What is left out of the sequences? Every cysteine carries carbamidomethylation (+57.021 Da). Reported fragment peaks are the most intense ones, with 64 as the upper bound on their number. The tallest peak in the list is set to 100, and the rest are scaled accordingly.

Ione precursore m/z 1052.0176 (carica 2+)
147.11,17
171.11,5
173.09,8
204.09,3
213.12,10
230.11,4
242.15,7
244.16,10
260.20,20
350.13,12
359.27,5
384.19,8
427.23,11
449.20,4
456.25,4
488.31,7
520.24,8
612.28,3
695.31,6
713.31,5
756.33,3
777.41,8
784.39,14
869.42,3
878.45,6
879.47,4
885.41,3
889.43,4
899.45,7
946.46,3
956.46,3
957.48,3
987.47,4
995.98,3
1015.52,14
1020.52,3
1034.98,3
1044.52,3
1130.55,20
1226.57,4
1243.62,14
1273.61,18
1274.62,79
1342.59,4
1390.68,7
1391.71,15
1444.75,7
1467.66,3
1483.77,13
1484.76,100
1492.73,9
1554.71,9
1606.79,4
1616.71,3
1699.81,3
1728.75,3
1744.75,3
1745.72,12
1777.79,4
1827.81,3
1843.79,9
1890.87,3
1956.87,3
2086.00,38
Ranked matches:
* (ac)-AVNGNNTFLDHTSAMEVLK [0.99]
Chemical formula: C90H143N25O31S; Theoretical neutral mass: 2102.0103 Da; Precursor mass error: +4.9 ppm; Matched intensity: 25%; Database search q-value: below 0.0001; Protein match: Inosine-5'-monophosphate dehydrogenase (SMACR_02848, A0A8S8ZTT4); Residues: 2-20; Protein's organism: Sordaria macrospora; Order not shown by the fragments: A1-V2, N3-G4, S13-M15
Peak assignments: 147.11 [y1], 260.20 [y2], 359.27 [y3], 488.31 [y4], 777.41 [y7], 878.45 [y8], 1015.52 [y9], 1130.55 [y10], 1243.62 [y11], 1390.68 [y12], 1890.87 [y17], 213.12 [b2], 384.19 [b4], 612.28 [b6], 713.31 [b7], 1744.75 [b16], 695.31 [b7-18], 956.46 [b9-17], 1467.66 [b14-17]

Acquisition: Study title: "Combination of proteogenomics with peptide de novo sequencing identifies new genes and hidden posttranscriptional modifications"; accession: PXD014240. organism=Sordaria macrospora. The peptides result from digestion with trypsin.